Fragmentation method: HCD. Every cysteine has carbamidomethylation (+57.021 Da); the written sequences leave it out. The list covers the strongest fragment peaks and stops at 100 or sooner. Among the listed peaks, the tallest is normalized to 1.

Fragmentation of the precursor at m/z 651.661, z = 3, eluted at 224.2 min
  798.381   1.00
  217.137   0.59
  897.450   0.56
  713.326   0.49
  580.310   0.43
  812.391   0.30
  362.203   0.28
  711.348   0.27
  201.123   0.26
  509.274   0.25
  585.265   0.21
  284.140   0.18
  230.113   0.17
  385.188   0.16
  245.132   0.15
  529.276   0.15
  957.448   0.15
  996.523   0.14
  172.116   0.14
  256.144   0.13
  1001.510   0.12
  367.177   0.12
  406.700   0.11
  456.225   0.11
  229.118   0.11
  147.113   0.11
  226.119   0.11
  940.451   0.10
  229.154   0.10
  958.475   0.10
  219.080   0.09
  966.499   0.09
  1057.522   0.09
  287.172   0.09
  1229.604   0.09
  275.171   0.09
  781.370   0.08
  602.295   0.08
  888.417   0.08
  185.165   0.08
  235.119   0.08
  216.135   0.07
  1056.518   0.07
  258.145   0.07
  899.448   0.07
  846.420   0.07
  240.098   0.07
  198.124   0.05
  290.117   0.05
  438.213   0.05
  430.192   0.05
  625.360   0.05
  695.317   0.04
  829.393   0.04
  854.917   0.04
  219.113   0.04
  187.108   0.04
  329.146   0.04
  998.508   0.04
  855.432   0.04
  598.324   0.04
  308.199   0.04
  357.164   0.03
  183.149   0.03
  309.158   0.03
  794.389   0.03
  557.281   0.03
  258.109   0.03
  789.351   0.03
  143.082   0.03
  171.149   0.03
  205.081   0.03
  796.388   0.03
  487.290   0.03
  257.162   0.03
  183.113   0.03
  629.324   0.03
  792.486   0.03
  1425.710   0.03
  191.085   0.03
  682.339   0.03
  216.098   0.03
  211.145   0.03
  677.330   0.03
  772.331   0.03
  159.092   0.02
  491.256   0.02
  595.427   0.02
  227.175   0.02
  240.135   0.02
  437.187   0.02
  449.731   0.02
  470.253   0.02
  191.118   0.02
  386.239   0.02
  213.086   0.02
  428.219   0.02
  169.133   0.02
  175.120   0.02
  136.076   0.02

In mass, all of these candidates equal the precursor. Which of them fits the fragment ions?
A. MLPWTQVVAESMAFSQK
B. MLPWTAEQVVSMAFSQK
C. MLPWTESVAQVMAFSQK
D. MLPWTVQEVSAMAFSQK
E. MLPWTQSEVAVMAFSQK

B, MLPWTAEQVVSMAFSQK. Matched b and y ions stand at 11 for A, 15 for B, 10 for C, 10 for D and 10 for E.

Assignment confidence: 0.99
Ion assignments: 147.113 [y1], 275.171 [y2], 362.203 [y3], 509.274 [y4], 580.310 [y5], 711.348 [y6], 798.381 [y7], 897.450 [y8], 996.523 [y9], 1425.710 [y13], 854.917 [y15++], 245.132 [b2], 829.393 [b7], 957.448 [b8], 1056.518 [b9], 257.162 [y2-H2O], 258.145 [y2-NH3], 491.256 [y4-H2O], 846.420 [y15-NH3++], 682.339 [b6-H2O], 217.137 [a2], 183.149 [LP-CO internal], 187.108 [VS internal], 191.085 [SM-CO internal], 191.118 [AF-CO internal], 211.145 [LP internal], 216.098 [SQ internal], 219.080 [SM internal], 219.113 [AF internal], 230.113 [EQ-CO internal], 240.098 [EQ-H2O internal], 256.144 [PW-CO internal], 258.109 [EQ internal], 284.140 [PW internal], 290.117 [SMA internal], 329.146 [AEQ internal], 367.177 [PWT-H2O internal], 385.188 [PWT internal], 430.192 [TAEQ internal], 437.187 [SMAF internal], 456.225 [PWTA internal], 585.265 [PWTAE internal], 713.326 [PWTAEQ internal], 159.092 [imm W], 1057.522 [b9 isotope]